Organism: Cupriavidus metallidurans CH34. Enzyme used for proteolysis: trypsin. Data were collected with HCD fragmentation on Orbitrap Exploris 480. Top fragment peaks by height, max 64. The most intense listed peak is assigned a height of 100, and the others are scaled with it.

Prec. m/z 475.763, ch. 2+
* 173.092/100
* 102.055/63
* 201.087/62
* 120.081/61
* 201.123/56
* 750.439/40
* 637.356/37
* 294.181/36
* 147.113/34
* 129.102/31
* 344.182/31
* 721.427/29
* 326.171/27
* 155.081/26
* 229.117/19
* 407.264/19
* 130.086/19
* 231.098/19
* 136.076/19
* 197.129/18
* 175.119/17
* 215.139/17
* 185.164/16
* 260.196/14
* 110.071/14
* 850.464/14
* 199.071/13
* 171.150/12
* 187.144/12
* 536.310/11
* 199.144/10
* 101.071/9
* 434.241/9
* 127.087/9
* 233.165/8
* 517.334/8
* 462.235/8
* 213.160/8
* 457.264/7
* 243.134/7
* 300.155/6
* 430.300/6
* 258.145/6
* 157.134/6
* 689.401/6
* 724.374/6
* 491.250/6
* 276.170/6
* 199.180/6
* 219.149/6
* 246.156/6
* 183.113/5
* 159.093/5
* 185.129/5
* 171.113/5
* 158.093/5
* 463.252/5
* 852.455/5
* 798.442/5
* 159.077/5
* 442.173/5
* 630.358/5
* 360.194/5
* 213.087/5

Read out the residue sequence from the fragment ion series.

Neutral mass 949.511 Da (precursor m/z 475.763, 2+).

Here is the y series, read from the C-terminus and starting from water plus a proton (19.018):
y1 147.113: +128.095 = K
y2 294.181: +147.068 = F
y3 407.264: +113.083 = L/I
y4 536.310: +129.046 = E
y5 637.356: +101.046 = T
y6 750.439: +113.083 = L/I
How far from the last y ion to MH+? 200.08 = possibly A + E

So far the sequence reads <gap 200.08>LTELFK, with masses in place of the unread parts. L stands for leucine or isoleucine, which have the same mass.

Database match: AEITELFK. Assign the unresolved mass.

AE accounts for the 200.08 gap (calc. 200.080).
Peptide mass: 949.512 Da (calculated).

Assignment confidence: very strong, 99%
Ions assigned:
102.055 immonium E
120.081 immonium F
129.102 y(1)-H2O
130.086 y(1)-NH3
147.113 y(1)
173.092 a(2)
201.087 b(2)
276.170 y(2)-H2O
294.181 y(2)
326.171 int EIT-H2O
344.182 int EIT
407.264 y(3)
457.264 int ITEL
491.250 int TELF
536.310 y(4)
637.356 y(5)
750.439 y(6)
Probably mixed in: VEGFSGLLK (2+, m/z 475.27): b(2) 229.117, y(2) 260.196, y(4) 430.300, y(5) 517.334, y(7) 721.427, y(8) 850.464